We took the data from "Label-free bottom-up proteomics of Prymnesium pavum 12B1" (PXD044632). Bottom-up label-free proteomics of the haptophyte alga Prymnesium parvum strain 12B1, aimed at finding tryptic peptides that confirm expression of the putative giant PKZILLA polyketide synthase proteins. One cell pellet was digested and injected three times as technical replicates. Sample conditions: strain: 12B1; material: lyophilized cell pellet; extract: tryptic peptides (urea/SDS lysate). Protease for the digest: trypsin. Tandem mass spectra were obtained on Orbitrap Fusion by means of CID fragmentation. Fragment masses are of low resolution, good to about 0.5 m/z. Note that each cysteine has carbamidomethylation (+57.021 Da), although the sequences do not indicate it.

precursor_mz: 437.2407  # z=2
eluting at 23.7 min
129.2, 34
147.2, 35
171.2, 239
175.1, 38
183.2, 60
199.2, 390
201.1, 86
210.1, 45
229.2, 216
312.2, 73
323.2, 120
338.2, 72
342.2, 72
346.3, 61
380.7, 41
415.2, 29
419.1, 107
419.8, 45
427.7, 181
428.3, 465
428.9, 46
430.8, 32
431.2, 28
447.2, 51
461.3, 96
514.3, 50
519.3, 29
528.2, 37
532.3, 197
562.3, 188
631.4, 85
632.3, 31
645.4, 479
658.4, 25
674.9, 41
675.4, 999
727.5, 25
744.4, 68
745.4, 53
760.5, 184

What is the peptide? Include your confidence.
#1 VVIDSNAR	98%

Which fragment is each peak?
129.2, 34 unknown
147.2, 35 unknown
171.2, 239 a2+
175.1, 38 y1+
183.2, 60 unknown
199.2, 390 b2+
201.1, 86 unknown
210.1, 45 unknown
229.2, 216 y2-NH3+
312.2, 73 b3+
323.2, 120 unknown
338.2, 72 y6++
342.2, 72 y3-H2O+
346.3, 61 unknown
380.7, 41 unknown
415.2, 29 unknown
419.1, 107 unknown
419.8, 45 unknown
427.7, 181 unknown
428.3, 465 prec-H2O++
428.9, 46 unknown
430.8, 32 unknown
431.2, 28 unknown
447.2, 51 y4+
461.3, 96 unknown
514.3, 50 b5+
519.3, 29 unknown
528.2, 37 unknown
532.3, 197 unknown
562.3, 188 y5+
631.4, 85 unknown
632.3, 31 unknown
645.4, 479 unknown
658.4, 25 y6-NH3+
674.9, 41 unknown
675.4, 999 y6+
727.5, 25 unknown
744.4, 68 unknown
745.4, 53 unknown
760.5, 184 unknown